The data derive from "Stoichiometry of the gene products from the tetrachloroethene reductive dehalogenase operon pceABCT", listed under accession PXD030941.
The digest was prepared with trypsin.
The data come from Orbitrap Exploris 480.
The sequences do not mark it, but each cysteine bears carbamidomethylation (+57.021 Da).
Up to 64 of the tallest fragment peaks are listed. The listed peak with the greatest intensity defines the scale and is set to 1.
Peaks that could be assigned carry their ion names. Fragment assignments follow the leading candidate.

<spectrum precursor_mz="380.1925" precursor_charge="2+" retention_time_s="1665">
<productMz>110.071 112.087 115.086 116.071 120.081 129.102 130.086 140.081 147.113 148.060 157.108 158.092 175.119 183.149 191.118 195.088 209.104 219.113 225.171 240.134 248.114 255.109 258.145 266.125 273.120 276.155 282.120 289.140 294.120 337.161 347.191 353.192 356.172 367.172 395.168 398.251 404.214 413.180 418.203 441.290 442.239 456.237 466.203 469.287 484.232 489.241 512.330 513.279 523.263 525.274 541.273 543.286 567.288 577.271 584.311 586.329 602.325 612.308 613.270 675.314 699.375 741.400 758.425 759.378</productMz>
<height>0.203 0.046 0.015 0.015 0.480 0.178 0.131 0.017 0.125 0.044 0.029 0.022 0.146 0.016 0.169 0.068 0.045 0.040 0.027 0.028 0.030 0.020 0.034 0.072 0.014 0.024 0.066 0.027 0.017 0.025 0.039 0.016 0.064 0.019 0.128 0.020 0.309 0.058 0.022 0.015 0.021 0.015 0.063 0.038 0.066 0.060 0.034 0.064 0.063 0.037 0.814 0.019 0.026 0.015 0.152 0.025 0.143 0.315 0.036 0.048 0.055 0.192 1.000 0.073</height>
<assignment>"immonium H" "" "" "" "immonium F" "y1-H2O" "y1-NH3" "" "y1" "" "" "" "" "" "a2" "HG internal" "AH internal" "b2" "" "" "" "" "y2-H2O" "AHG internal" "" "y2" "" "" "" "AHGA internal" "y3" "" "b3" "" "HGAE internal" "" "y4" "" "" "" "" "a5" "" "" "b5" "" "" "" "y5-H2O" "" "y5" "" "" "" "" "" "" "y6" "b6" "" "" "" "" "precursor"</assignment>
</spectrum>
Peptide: FAHGAEK
Probability correct: 0.99
Alternative assignments: n/a
Chemical formula: C34H50N10O10
Mass error: -0.9 ppm
Intensity explained: 56%
Backbone bonds with an ion: 6 of 6
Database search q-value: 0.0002
Neutral mass: 758.370 Da
Cleavage: one end was not made by the enzyme
Residues whose order the peaks leave open: none